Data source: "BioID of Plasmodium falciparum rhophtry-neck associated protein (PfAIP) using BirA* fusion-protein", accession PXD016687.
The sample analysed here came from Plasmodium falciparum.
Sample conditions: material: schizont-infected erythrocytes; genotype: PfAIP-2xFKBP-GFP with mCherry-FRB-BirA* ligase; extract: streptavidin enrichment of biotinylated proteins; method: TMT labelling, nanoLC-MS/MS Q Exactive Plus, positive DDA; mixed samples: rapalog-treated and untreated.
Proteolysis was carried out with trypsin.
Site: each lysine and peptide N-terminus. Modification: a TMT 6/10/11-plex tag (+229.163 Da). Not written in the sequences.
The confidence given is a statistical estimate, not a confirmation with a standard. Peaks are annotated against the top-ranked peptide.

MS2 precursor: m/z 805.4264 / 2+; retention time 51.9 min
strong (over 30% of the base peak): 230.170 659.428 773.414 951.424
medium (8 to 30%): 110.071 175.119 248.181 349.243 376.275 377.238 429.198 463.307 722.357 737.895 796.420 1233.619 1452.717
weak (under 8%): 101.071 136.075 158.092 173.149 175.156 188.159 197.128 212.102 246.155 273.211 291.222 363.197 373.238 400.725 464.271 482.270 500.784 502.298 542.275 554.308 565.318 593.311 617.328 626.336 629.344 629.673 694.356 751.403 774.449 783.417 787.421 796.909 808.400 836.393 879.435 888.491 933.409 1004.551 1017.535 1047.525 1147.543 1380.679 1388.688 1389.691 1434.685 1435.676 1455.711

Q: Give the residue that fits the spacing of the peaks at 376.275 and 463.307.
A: Peak-to-peak difference 87.032; matches serine (S), residue mass 87.032.

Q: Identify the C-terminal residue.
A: That is lysine (K).

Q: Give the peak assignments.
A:
230.170,cleaved tag
659.428,y4
951.424,b6
463.307,y2
377.238,b1
376.275,y1
349.243,a1
722.357,b4
796.420,parent-H2O^2
1233.619,y9
593.311,b3
836.393,b5
1147.543,b8
464.271,b2
796.909,parent-NH3^2
774.449,y5
888.491,y6
694.356,a4
1017.535,y7
197.128,internal-PV
808.400,a5
565.318,a3
933.409,b6-H2O

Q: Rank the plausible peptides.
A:
- FSQ(+0.98)ENDPVSK (high, 99%)

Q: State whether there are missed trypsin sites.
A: None present.

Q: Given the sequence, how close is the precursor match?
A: Error in ppm: -1.1 (calculated m/z 805.4273).